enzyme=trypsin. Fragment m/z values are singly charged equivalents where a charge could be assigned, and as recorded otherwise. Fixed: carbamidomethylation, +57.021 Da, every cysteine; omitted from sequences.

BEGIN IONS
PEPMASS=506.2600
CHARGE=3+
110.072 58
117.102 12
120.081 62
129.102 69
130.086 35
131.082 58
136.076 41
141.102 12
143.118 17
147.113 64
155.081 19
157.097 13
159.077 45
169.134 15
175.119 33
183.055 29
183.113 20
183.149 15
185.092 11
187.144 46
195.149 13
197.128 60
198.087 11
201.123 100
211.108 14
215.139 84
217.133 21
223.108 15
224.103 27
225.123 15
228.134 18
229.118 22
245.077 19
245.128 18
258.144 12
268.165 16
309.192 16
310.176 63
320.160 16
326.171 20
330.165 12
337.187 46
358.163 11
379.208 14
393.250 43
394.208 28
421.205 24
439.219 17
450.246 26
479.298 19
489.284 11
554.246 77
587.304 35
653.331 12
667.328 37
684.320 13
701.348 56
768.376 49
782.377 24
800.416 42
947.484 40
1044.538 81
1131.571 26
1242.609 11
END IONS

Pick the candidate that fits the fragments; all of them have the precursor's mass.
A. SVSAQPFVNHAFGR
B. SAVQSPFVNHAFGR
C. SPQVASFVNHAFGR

Select B (SAVQSPFVNHAFGR). The b and y ions that match come to 8 for A, 11 for B and 8 for C.

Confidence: 0.99
Peak annotations:
* 1044.538 = y9
* 120.081 = imm. F
* 110.072 = imm. H
* 131.082 = a2
* 701.348 = y6
* 159.077 = b2
* 800.416 = y7
* 947.484 = y8
* 587.304 = y5
* 175.119 = y1
* 1131.571 = y10
* 450.246 = y4
* 379.208 = y3
* 684.320 = y6-NH3
* 258.144 = b3
* 1242.609 = y11-NH3